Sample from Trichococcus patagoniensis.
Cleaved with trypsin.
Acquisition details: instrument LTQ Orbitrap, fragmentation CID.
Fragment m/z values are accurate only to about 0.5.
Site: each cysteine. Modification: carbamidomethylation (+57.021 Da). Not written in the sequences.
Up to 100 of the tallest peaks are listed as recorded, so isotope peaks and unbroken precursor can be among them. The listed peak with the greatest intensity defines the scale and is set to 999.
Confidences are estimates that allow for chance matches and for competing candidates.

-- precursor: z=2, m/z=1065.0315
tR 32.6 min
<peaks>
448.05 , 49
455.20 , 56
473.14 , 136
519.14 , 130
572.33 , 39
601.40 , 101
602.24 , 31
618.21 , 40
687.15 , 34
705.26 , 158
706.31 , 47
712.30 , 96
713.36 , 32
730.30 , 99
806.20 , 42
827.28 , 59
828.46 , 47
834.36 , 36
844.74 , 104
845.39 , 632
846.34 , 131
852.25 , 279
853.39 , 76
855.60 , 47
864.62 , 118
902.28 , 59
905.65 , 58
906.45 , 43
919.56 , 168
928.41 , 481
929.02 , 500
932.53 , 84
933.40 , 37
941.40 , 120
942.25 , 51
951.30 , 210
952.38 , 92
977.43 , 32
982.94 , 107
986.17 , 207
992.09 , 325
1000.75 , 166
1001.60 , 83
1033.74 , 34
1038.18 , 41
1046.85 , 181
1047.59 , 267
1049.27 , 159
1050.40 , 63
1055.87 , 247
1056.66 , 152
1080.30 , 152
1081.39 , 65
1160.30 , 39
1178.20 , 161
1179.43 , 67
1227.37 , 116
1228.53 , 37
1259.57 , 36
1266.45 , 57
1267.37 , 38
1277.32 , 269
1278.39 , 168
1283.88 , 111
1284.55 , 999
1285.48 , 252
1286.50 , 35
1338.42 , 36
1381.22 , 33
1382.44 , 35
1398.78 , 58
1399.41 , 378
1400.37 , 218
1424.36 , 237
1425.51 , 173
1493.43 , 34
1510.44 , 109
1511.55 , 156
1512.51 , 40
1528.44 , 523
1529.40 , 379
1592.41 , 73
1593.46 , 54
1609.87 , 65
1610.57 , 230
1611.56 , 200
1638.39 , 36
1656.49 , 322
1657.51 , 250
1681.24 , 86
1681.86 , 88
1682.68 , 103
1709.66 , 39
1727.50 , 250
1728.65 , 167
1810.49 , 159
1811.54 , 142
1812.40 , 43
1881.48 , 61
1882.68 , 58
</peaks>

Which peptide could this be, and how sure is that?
{"SADKAKEDGFEVFSVAEATK": "99%"}

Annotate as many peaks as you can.
mz,ion
448.05,y4
519.14,y5
618.21,y6
705.26,y7
852.25,y8
951.30,y9
1080.30,y10
1227.37,y11
1284.55,y12
1399.41,y13
1528.44,y14
1656.49,y15
1727.50,y16
928.41,y17++
473.14,b5
902.28,b9
1049.27,b10
1178.20,b11
1277.32,b12
1424.36,b13
1511.55,b14
1610.57,b15
1810.49,b17
941.40,b18++
992.09,b19++
687.15,y7-H2O
1266.45,y12-H2O
1382.44,y13-NH3
1510.44,y14-H2O
1709.66,y16-H2O
827.28,b8-H2O
1160.30,b11-H2O
1493.43,b14-H2O
1055.87,precursor-H2O++
706.31,y7 M+1
853.39,y8 M+1
952.38,y9 M+1
1050.40,b10 M+1
1081.39,y10 M+1
1228.53,y11 M+1
1278.39,b12 M+1
1285.48,y12 M+1
1400.37,y13 M+1
1425.51,b13 M+1
1512.51,b14 M+1
1529.40,y14 M+1
1611.56,b15 M+1
1657.51,y15 M+1
1728.65,y16 M+1
1811.54,b17 M+1

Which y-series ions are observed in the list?
y4, y5, y6, y7, y8, y9, y10, y11, y12, y13, y14, y15, y16 and y17.

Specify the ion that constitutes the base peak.
For m/z 1284.55, the assignment is y12: the last 12 residues (GFEVFSVAEATK), charge 1+.

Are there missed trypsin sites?
2, namely after K4 and K6.